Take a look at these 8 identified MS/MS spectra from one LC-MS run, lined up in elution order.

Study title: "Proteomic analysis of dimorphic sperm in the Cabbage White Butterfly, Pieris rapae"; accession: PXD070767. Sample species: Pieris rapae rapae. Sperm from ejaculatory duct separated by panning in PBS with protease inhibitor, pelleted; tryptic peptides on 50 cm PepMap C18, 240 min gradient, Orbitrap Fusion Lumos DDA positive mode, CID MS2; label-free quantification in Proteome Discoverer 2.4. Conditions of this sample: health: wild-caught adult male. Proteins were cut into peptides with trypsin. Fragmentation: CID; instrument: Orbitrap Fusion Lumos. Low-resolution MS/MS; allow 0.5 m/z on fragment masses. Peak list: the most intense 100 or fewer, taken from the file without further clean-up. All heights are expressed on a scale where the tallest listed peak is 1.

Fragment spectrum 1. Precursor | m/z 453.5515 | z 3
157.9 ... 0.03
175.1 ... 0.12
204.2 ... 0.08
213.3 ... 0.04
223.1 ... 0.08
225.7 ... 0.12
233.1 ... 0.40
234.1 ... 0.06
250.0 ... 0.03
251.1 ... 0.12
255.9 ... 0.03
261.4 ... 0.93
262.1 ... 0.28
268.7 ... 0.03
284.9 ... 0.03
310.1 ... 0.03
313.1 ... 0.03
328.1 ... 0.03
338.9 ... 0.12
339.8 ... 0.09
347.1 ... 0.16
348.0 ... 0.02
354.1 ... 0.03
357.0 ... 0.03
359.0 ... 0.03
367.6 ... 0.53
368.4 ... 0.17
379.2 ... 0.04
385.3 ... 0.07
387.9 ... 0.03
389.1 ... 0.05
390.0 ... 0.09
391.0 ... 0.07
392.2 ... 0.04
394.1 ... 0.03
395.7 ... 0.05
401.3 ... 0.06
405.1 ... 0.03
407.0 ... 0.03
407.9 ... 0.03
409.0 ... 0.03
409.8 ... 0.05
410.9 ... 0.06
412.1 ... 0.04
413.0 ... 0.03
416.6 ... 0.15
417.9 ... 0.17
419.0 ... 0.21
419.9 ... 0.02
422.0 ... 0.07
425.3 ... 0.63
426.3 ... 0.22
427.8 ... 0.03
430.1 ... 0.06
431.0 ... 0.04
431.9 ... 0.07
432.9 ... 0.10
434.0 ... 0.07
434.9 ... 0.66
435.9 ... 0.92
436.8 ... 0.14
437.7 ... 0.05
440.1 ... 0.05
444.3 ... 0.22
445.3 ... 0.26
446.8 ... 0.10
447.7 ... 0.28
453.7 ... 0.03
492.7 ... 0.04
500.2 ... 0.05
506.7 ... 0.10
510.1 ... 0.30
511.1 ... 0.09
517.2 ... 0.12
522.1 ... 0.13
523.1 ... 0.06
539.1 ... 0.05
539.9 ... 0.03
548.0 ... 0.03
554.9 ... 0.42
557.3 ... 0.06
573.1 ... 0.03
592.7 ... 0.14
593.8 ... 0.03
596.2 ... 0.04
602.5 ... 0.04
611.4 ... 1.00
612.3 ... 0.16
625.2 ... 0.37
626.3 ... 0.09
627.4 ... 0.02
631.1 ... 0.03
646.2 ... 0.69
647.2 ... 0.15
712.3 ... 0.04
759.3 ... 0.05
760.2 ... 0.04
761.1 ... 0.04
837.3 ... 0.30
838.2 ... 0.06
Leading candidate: HLRDPDDYTAR
Posterior probability: 99%
Close rivals: -
Peak identities: 175.1 = y1, 223.1 = a2, 233.1 = b2-H2O, 251.1 = b2, 261.4 = b4^2, 347.1 = y3, 367.6 = b6^2, 379.2 = a3, 425.3 = b7^2, 447.7 = prec-H2O^3, 506.7 = b8^2, 510.1 = y4, 511.1 = y4 isotope, 522.1 = b4, 523.1 = b4 isotope, 554.9 = y9^2, 592.7 = b10^2, 611.4 = y10^2, 625.2 = y5, 626.3 = y5 isotope, 837.3 = y7, 838.2 = y7 isotope

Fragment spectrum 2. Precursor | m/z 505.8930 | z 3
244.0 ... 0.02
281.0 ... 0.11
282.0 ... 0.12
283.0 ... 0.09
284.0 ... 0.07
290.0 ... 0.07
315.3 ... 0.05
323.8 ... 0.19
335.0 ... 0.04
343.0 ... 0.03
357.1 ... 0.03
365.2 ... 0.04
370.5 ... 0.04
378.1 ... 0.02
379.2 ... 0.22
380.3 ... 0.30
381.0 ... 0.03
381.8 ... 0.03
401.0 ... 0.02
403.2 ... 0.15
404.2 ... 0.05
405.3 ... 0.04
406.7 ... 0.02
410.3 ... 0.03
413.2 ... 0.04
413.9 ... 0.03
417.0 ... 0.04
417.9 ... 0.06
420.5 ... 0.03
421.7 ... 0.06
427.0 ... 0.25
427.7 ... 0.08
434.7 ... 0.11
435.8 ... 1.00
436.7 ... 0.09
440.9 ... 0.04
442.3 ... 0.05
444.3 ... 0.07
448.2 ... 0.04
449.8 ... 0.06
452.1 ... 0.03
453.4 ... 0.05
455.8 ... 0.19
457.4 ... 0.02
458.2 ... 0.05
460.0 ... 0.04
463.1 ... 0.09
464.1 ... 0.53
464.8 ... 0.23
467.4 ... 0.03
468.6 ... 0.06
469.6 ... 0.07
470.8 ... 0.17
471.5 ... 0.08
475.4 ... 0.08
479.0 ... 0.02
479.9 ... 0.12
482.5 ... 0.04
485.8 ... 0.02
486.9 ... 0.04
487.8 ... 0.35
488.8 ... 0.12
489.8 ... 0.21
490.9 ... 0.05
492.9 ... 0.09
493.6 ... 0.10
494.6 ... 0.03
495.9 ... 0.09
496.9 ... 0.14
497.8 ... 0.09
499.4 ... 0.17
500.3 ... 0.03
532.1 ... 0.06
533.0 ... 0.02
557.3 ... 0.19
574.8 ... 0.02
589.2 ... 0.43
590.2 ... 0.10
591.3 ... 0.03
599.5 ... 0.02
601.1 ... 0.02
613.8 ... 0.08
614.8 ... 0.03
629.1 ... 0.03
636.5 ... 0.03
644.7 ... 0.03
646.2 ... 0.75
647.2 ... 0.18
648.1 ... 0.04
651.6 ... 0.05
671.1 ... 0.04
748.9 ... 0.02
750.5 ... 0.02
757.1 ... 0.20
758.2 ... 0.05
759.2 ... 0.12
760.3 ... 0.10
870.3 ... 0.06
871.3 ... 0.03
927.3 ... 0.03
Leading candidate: MHEC(cam)AQLGGELDR
Posterior probability: 99%
Close rivals: -
Peak identities: 290.0 = y2, 323.8 = y6^2, 379.2 = b6^2, 380.3 = y7^2, 403.2 = y3, 404.2 = y3 isotope, 435.8 = b7^2, 464.1 = b8^2, 470.8 = y9-H2O^2, 479.9 = y9^2, 492.9 = b9^2, 532.1 = y4, 533.0 = y4 isotope, 557.3 = b10^2, 589.2 = y5, 590.2 = y5 isotope, 629.1 = b5, 646.2 = y6, 647.2 = y6 isotope, 757.1 = b6, 758.2 = b6 isotope, 759.2 = y7, 870.3 = b7, 871.3 = b7 isotope, 927.3 = b8

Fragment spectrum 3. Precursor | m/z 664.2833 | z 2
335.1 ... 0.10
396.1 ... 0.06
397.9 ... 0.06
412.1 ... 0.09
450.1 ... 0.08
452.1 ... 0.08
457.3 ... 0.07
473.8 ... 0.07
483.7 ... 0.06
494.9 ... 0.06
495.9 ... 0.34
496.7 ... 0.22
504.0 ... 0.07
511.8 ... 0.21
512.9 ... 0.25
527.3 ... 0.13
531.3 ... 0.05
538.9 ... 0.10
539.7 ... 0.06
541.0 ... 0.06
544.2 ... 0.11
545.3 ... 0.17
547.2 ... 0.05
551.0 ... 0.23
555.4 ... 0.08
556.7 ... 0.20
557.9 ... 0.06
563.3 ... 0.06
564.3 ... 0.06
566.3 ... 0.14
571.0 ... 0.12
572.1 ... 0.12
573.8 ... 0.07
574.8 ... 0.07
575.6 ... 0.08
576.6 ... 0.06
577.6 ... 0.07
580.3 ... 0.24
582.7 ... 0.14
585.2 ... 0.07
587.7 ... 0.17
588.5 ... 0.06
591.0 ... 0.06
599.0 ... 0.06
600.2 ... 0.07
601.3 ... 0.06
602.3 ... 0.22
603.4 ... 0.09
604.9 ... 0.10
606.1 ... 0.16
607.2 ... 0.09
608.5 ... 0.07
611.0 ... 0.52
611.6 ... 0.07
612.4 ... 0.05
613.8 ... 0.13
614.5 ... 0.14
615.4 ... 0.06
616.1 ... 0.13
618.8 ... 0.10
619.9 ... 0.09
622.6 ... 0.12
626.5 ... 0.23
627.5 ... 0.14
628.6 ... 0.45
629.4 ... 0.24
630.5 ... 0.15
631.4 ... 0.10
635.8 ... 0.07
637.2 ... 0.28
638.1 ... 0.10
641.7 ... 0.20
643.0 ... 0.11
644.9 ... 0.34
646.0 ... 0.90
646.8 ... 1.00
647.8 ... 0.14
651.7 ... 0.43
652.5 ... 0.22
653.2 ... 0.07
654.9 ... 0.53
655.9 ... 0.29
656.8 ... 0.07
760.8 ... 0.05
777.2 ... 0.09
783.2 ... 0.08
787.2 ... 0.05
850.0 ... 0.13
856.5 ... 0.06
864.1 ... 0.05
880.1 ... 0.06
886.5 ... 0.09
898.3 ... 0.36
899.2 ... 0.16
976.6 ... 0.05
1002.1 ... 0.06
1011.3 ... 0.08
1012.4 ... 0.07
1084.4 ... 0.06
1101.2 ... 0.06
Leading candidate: GTSALDMTTDC(cam)R
Posterior probability: 99%
Close rivals: -
Peak identities: 335.1 = y2, 412.1 = b5-H2O, 450.1 = y3, 545.3 = b6, 551.0 = y4, 654.9 = prec-H2O^2, 777.2 = b8, 783.2 = y6, 898.3 = y7, 899.2 = y7 isotope, 1011.3 = y8

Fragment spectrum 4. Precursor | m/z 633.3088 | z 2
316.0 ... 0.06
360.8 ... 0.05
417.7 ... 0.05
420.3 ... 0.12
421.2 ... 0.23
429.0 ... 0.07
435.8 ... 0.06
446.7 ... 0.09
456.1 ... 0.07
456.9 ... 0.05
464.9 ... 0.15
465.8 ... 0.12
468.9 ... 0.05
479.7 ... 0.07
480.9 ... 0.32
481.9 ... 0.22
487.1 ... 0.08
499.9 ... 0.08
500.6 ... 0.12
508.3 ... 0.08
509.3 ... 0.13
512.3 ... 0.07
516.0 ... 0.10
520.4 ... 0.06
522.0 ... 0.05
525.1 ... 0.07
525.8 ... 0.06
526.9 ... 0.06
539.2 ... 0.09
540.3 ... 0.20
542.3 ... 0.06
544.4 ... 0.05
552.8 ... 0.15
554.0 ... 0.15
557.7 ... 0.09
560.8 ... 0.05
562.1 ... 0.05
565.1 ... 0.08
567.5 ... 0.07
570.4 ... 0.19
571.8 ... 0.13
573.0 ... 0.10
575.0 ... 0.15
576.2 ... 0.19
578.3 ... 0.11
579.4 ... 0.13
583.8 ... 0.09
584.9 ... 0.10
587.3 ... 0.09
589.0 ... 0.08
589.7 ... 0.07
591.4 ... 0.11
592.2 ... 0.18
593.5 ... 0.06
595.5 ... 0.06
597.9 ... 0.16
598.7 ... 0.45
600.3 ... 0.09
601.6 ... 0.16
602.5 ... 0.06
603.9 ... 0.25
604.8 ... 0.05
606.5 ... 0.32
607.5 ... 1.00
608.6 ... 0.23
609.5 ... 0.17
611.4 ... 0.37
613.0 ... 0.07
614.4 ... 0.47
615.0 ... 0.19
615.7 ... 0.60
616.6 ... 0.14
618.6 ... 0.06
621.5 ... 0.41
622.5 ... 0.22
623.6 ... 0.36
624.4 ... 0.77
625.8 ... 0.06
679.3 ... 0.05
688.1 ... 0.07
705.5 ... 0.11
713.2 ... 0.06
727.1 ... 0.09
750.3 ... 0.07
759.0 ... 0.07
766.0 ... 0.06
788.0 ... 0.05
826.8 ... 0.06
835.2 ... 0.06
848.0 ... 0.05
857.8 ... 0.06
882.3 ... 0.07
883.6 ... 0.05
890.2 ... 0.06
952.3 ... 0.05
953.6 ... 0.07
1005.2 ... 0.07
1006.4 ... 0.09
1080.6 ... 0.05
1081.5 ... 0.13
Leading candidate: ANAGDSATFGINK
Posterior probability: 90%
Close rivals: -
Peak identities: 429.0 = b5, 516.0 = b6, 578.3 = y5, 587.3 = b7, 597.9 = y12^2, 624.4 = prec-H2O^2, 679.3 = y6, 750.3 = y7, 1080.6 = y11

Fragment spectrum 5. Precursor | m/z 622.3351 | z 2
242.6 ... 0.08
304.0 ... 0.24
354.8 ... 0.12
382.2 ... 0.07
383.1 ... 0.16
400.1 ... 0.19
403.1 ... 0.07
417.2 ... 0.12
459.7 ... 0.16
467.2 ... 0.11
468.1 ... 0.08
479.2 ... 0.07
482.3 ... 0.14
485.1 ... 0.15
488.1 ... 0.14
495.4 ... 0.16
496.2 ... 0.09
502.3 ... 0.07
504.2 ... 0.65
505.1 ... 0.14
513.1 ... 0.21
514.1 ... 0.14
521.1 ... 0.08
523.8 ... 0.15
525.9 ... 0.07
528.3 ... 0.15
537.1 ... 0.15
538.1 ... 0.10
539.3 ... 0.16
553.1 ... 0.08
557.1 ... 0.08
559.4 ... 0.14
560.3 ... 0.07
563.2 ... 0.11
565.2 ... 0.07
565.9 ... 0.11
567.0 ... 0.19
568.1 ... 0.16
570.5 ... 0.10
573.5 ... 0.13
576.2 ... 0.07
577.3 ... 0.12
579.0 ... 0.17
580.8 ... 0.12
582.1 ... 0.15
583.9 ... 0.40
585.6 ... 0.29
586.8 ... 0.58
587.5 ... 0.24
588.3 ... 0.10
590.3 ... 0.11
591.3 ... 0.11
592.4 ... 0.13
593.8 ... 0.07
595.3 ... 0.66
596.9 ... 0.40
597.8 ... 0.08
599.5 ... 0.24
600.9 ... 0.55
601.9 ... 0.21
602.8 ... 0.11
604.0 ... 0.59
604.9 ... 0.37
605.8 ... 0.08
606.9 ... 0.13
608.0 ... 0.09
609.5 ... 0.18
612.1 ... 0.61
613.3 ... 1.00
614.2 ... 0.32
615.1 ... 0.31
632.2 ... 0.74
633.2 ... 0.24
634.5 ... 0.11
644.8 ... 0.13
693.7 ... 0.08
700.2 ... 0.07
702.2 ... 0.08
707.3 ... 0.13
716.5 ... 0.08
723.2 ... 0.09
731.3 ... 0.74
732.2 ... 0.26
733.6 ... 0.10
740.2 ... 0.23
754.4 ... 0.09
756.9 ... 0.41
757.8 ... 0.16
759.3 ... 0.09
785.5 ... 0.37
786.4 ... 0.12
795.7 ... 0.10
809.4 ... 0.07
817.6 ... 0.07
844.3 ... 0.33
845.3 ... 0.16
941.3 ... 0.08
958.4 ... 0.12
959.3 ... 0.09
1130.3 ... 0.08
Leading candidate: LGNDLVQSIER
Posterior probability: 99%
Close rivals: -
Peak identities: 304.0 = y2, 383.1 = b4-NH3, 400.1 = b4 or y3-NH3, 417.2 = y3, 504.2 = y4, 505.1 = y4 isotope, 513.1 = b5, 537.1 = y9^2, 612.1 = b6, 613.3 = prec-H2O^2, 632.2 = y5, 633.2 = y5 isotope, 731.3 = y6, 732.2 = y6 isotope, 740.2 = b7, 809.4 = b8-H2O, 844.3 = y7, 845.3 = y7 isotope, 1130.3 = y10

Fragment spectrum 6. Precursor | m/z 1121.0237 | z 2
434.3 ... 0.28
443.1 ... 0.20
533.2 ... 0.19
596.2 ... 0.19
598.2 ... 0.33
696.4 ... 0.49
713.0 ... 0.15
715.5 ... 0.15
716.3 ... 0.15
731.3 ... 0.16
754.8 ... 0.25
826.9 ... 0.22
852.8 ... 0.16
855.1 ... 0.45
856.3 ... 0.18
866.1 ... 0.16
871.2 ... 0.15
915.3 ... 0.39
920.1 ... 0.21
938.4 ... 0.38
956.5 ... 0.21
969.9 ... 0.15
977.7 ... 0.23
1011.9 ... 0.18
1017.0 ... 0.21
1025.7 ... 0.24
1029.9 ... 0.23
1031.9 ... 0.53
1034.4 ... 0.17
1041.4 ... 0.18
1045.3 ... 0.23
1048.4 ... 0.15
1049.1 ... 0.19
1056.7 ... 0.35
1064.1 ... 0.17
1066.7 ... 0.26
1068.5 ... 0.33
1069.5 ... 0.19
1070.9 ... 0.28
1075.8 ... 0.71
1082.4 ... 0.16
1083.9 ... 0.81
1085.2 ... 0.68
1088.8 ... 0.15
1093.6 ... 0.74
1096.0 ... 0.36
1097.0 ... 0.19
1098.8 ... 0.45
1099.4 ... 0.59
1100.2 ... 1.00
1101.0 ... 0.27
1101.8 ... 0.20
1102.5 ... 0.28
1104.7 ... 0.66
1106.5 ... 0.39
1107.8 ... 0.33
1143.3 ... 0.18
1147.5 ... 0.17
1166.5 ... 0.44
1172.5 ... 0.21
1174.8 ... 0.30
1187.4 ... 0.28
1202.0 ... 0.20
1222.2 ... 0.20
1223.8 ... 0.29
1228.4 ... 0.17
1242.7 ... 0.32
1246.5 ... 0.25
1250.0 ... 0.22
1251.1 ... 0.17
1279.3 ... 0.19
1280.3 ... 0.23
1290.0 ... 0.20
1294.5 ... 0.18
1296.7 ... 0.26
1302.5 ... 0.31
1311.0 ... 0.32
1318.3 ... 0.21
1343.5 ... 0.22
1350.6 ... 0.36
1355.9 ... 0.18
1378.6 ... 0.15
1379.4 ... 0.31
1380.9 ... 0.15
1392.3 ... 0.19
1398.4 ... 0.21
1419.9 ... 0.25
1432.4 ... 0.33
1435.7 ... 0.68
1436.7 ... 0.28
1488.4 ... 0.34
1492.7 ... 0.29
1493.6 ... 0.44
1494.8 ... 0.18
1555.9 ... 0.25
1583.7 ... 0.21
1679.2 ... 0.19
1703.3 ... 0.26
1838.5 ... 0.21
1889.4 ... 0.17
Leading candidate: TTSLC(cam)WGGPDLDELYVTTGR
Posterior probability: 90%
Close rivals: -
Peak identities: 434.3 = y4, 533.2 = y5, 696.4 = y6, 731.3 = b6-H2O, 920.1 = y16^2, 938.4 = y8, 1166.5 = y10, 1378.6 = y12, 1432.4 = b13, 1435.7 = y13, 1436.7 = y13 isotope, 1492.7 = y14

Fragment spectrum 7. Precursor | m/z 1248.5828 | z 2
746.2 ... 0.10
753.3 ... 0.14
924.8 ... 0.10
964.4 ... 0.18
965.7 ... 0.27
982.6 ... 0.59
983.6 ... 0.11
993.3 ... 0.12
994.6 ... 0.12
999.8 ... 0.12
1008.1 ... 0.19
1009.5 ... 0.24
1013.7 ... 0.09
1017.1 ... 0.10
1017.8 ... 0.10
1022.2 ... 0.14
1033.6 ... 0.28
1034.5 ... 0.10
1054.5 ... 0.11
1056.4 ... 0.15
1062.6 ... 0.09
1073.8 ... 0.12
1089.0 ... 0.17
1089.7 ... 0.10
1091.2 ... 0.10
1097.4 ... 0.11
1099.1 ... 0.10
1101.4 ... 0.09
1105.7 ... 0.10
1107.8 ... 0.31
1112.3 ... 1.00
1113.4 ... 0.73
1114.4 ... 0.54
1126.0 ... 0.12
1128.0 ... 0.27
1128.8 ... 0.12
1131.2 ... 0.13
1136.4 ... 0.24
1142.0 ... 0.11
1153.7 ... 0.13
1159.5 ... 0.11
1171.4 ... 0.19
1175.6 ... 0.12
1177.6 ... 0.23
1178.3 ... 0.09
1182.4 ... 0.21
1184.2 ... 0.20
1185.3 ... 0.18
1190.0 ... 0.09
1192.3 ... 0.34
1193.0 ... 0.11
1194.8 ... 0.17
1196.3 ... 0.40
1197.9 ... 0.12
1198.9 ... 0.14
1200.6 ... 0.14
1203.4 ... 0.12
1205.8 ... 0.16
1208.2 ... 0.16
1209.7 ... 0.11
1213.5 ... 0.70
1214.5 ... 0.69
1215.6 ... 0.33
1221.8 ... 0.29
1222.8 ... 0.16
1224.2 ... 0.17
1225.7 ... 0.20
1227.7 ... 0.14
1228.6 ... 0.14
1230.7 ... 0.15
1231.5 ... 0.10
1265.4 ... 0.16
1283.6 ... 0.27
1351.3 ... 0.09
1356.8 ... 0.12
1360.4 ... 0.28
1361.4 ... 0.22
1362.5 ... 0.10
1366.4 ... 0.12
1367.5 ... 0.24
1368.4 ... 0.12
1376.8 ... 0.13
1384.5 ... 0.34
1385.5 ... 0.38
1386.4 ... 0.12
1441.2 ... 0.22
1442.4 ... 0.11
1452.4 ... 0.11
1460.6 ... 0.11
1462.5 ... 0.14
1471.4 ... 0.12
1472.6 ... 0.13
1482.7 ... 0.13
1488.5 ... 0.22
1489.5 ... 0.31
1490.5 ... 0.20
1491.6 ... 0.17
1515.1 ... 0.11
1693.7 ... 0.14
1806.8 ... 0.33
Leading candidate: DAYQLVNGFQFTPDFFC(cam)ASLR
Posterior probability: 90%
Close rivals: -
Peak identities: 753.3 = y6, 1112.3 = y9, 1113.4 = y9 isotope, 1136.4 = b10, 1213.5 = y10, 1265.4 = b11-H2O, 1283.6 = b11, 1360.4 = y11, 1361.4 = y11 isotope, 1367.5 = b12-NH3, 1368.4 = b12-NH3 isotope, 1384.5 = b12, 1488.5 = y12, 1806.8 = y15

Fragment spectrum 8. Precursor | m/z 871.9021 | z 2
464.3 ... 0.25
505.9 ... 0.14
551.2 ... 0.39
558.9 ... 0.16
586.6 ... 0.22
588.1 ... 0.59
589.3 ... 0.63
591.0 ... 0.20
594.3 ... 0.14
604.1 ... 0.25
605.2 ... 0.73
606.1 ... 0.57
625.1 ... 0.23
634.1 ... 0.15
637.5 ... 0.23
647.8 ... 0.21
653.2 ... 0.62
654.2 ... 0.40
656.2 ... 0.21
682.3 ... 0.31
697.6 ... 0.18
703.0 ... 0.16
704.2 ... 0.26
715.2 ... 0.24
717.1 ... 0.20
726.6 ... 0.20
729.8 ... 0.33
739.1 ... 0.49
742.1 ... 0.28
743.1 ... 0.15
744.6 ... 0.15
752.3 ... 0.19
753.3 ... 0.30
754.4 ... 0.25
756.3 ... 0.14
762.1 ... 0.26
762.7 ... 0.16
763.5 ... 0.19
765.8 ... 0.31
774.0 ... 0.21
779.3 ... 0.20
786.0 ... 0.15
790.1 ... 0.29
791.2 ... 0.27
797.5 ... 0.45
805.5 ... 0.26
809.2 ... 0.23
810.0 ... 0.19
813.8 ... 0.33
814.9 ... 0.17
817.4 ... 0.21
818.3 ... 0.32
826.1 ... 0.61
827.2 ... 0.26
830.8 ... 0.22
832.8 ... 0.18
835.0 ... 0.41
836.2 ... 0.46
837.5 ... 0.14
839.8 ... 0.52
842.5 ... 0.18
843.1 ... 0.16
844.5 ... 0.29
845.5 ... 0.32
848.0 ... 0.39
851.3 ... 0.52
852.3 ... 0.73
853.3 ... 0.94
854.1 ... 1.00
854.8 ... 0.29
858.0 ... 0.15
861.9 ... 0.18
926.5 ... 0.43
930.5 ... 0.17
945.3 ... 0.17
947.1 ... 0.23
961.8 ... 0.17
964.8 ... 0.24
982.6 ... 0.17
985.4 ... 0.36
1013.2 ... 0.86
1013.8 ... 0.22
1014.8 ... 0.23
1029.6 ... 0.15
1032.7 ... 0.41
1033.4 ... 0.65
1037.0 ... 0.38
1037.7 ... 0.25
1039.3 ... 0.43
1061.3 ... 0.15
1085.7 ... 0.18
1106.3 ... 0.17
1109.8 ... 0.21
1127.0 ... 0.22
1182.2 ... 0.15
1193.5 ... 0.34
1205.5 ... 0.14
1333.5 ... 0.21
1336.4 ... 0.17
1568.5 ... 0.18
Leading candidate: ADFEQLLEDMSAAFR
Posterior probability: 90%
Close rivals: -
Peak identities: 464.3 = y4, 551.2 = y5, 591.0 = b5, 682.3 = y6, 704.2 = b6, 779.3 = y7-H2O or y13^2, 797.5 = y7, 817.4 = b7, 926.5 = y8, 1039.3 = y9, 1061.3 = b9, 1333.5 = b12-NH3, 1568.5 = b14